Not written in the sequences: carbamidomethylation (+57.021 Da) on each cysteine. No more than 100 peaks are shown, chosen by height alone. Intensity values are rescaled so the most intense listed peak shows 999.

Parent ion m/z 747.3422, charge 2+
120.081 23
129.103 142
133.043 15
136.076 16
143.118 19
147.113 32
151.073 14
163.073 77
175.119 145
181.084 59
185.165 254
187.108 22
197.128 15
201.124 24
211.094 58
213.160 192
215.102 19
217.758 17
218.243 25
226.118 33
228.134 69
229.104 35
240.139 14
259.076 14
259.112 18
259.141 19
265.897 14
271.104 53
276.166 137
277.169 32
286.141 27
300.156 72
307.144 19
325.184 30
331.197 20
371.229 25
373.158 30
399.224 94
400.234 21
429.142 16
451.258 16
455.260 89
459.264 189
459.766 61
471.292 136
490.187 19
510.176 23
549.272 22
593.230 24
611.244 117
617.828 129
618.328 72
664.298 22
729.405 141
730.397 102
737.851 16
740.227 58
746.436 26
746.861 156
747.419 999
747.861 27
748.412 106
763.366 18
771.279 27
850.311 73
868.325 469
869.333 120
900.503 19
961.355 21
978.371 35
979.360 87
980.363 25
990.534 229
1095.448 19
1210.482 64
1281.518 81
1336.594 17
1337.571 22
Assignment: VLADVQPCHDN(-nh3)DK
Estimated probability: 0.70
Observed mass: 1492.670 Da
Fragment annotation: 129.10 y1-H2O, 133.04 immonium C(cam), 147.11 y1, 185.17 a2, 213.16 b2, 286.14 ADV internal, 300.16 LAD internal, 325.18 VQP internal, 371.23 a4, 399.22 b4, 490.19 y8-NH3++, 510.18 PCHD internal, 593.23 y5-H2O, 611.24 y5, 771.28 y6, 850.31 y7-H2O, 868.33 y7, 869.33 y7 13C, 978.37 y8-H2O, 979.36 y8-NH3, 980.36 y8-NH3 13C, 1095.45 y9, 1210.48 y10, 1281.52 y11

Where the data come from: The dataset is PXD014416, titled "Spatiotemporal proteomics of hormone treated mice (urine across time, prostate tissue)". Derived from Mus musculus. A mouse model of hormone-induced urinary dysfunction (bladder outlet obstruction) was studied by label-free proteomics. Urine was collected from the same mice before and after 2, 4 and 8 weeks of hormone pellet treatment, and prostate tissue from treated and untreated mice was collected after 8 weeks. Experimental condition: material: prostate; treatment: untreated; time: 8 weeks. Digestion enzyme: trypsin. These are HCD spectra acquired on Q Exactive.